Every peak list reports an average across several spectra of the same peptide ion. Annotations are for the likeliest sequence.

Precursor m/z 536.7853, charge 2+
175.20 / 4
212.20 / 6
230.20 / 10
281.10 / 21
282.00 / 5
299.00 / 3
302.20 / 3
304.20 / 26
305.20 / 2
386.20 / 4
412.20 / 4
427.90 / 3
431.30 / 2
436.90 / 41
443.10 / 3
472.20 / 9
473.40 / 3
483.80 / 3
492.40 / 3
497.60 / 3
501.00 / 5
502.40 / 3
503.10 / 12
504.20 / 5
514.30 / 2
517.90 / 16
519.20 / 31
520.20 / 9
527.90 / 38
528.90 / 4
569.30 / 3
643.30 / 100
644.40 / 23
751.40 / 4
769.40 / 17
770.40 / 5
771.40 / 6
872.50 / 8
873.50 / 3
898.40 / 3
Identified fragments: 175.20 = y(1), 302.20 = b(3), 304.20 = y(2), 386.20 = y(6)++, 412.20 = b(4)-H2O, 436.90 = y(7)++, 527.90 = prec-H2O++, 643.30 = y(5), 644.40 = y(5) M+1, 751.40 = b(7)-H2O, 769.40 = b(7), 770.40 = b(7) M+1, 771.40 = y(6), 872.50 = y(7), 873.50 = y(7) M+1, 898.40 = b(8)
Shortlist: {"AETKPLEER": "99%"}
Mods: none; Chemical formula: C45H77N13O17; Explained intensity: 63%; Source protein: Saccharopine dehydrogenase [NAD(+), L-lysine-forming] (lys3, Q09694); Position in protein: 10-18

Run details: The sample was taken from Schizosaccharomyces pombe. Fragmentation = CID. Low-resolution MS/MS; allow 0.5 m/z on fragment masses.